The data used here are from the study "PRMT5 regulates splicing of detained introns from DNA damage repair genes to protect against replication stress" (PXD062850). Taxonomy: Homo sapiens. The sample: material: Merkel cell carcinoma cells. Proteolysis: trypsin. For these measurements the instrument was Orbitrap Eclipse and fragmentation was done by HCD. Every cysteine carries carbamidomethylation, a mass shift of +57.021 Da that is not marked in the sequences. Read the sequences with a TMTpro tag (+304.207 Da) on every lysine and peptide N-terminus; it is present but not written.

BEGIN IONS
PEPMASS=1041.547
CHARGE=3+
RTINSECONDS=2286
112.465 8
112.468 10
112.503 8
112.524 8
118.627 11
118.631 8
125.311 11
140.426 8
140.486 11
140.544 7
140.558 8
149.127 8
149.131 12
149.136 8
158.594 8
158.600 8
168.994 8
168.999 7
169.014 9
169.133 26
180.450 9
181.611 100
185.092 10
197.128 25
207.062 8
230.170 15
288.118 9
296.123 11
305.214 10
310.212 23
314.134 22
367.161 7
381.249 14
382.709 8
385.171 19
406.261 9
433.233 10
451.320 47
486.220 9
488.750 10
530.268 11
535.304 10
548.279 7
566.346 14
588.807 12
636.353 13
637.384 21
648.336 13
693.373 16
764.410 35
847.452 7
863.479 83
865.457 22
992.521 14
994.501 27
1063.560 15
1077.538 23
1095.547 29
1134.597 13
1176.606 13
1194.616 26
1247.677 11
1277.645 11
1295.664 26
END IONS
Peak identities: 169.13 (int(PV-CO)); 185.09 (int(PS)); 197.13 (int(PV)); 288.12 (int(ETG)); 296.12 (int(PSE-H2O)); 305.21 (intact tag); 310.21 (int(PVL)); 314.13 (int(PSE)); 381.25 (int(APVL)); 385.17 (int(PSEA)); 406.26 (b1); 451.32 (y1); 535.30 (b2); 566.35 (y2); 636.35 (b3); 637.38 (y3); 693.37 (b4); 764.41 (b5); 847.45 (b6-H2O); 863.48 (y5); 865.46 (b6); 992.52 (y6); 994.50 (b7); 1063.56 (y7); 1077.54 (b8-H2O); 1095.55 (b8); 1134.60 (y8); 1176.61 (b9-H2O); 1194.62 (b9); 1247.68 (y9); 1277.65 (b10-H2O); 1295.66 (b10)
Candidate: TETGATETVTPSEAPVLAAEPEADK
Conf.: very high
Modifications: only the fixed ones
Chemical formula: C122[13C]14H222N28[15N]4O50
Theoretical neutral mass: 3121.6164 Da
Intensity explained: 63%
Backbone bonds with an ion: 18 of 24
From protein: Thioredoxin domain-containing protein 5 (TXNDC5, Q8NBS9)
Residues whose order the peaks leave open: P11-V16, P21-E22